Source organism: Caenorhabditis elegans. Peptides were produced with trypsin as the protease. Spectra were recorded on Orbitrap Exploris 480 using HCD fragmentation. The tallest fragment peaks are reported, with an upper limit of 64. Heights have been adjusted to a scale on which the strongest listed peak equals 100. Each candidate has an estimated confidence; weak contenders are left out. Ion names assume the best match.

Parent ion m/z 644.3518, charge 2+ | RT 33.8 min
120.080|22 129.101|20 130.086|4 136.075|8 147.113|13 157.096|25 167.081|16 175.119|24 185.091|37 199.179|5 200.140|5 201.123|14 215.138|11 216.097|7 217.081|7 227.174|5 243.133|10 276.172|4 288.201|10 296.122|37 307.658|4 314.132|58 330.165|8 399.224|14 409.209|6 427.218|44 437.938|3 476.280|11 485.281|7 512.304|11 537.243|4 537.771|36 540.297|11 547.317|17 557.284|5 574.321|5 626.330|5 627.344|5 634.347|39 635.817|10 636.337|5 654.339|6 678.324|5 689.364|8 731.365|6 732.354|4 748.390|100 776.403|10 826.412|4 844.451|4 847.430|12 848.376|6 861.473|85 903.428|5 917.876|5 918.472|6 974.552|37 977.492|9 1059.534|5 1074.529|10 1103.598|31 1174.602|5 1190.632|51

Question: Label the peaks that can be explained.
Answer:
* 175.119 = y1
* 288.201 = y2
* 476.280 = y4
* 547.317 = y5
* 634.347 = y6
* 748.390 = y7
* 861.473 = y8
* 974.552 = y9
* 1103.598 = y10
* 1190.632 = y11
* 185.091 = b2
* 314.132 = b3
* 427.218 = b4
* 540.297 = b5
* 654.339 = b6
* 731.365 = y7-NH3
* 844.451 = y8-NH3
* 167.081 = b2-H2O
* 296.122 = b3-H2O
* 409.209 = b4-H2O
* 636.337 = b6-H2O
* 157.096 = a2
* 399.224 = a4
* 512.304 = a5
* 199.179 = int. LL-CO
* 215.138 = int. TL
* 217.081 = int. SE
* 227.174 = int. LL
* 243.133 = int. EL
* 330.165 = int. SEL

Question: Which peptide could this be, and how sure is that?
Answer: PSELLNSASTLR - high, 99%

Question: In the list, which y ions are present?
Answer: y1, y2, y4, y5, y6, y7, y8, y9, y10 and y11.

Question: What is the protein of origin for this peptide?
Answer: DUF4276 family protein (CELE_K11H12.5, P91368), residues 194 to 205.

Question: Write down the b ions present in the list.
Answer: b2, b3, b4, b5 and b6.

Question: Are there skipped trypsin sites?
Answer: Zero missed sites.